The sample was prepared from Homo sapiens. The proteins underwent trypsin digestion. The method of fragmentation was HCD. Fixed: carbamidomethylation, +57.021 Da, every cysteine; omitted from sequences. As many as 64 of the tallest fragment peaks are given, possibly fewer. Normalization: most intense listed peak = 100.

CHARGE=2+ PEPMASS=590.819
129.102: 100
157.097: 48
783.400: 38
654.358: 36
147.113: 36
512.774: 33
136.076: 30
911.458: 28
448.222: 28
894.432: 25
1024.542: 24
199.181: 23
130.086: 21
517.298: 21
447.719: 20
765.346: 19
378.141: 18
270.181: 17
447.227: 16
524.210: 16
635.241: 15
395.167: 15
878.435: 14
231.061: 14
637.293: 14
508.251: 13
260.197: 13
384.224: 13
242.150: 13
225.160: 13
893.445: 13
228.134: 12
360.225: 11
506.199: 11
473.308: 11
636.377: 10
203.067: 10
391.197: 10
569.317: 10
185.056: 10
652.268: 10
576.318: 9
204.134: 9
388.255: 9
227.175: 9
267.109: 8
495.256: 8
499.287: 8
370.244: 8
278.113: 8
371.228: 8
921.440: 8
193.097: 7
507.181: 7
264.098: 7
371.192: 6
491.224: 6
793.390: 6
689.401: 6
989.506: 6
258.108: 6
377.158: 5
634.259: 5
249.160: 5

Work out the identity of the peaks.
{"147.113": "y1 +K", "260.197": "y2 +I", "388.255": "y3 +Q", "517.298": "y4 +E", "654.358": "y5 +H", "783.400": "y6 +E", "911.458": "y7 +Q", "1024.542": "y8 +L", "512.774": "y8++", "157.097": "b1 +(+43.01)-I", "270.181": "b2 +L", "793.390": "b6", "921.440": "b7 +Q", "130.086": "y1-NH3", "371.228": "y3-NH3", "499.287": "y4-H2O", "893.445": "y7-H2O", "894.432": "y7-NH3", "447.227": "y7-H2O++", "447.719": "y7-NH3++", "129.102": "a1", "370.244": "a3", "242.150": "internal LQ", "258.108": "internal QE", "267.109": "internal EH", "371.192": "internal LQE", "377.158": "internal QEH-H2O", "395.167": "internal QEH", "508.251": "internal LQEH", "524.210": "internal QEHE"}

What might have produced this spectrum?
- (+43.01)-ILQEHEQIK (99%)

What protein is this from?
Eukaryotic translation initiation factor 3 subunit A (EIF3A, Q14152), residues 624 to 632.

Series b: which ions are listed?
b1, b2, b6 and b7.

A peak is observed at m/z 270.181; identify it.
The peak at m/z 270.181 is b2: the first 2 residues (IL), charge 1+.

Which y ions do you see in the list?
y1, y2, y3, y4, y5, y6, y7 and y8.